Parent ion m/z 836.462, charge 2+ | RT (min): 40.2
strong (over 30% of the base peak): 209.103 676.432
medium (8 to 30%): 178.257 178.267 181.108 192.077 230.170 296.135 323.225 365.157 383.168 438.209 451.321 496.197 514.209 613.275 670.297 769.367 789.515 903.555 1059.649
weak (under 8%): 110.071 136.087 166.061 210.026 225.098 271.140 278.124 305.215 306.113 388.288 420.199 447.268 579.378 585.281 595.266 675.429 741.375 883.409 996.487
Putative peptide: AHSSMVGVNLPQK(+304.21) (almost certain, 99%)
Elemental formula: C66[13C]7H123N19[15N]2O21S | Source protein: Phosphoglycerate kinase 1 (Pgk1, P09411) | Position in protein: 172-184 | Protein's organism: Mus musculus | Measured neutral mass: 1670.909 Da | Stretches of unproven order: A1-H2
Peak labels: 110.07 = H immonium, 181.11 = a2, 209.10 = b2, 225.10 = internal-HS, 271.14 = internal-GVN, 278.12 = b3-18, 296.14 = b3, 305.22 = intact tag, 306.11 = internal-SSM, 365.16 = b4-18, 383.17 = b4, 451.32 = y1, 496.20 = b5-18, 514.21 = b5, 579.38 = y2, 585.28 = a6, 595.27 = b6-18, 613.28 = b6, 670.30 = b7, 676.43 = y3, 741.38 = a8, 769.37 = b8, 789.52 = y4, 883.41 = b9, 903.56 = y5, 996.49 = b10, 1059.65 = y7

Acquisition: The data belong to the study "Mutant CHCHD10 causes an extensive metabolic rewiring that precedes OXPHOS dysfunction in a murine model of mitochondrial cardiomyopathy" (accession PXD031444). The analysed material came from Mus musculus. Conditions of this sample: material: heart. The sample was digested using trypsin. Instrument used: Orbitrap Fusion Lumos. Fragmentation used: HCD.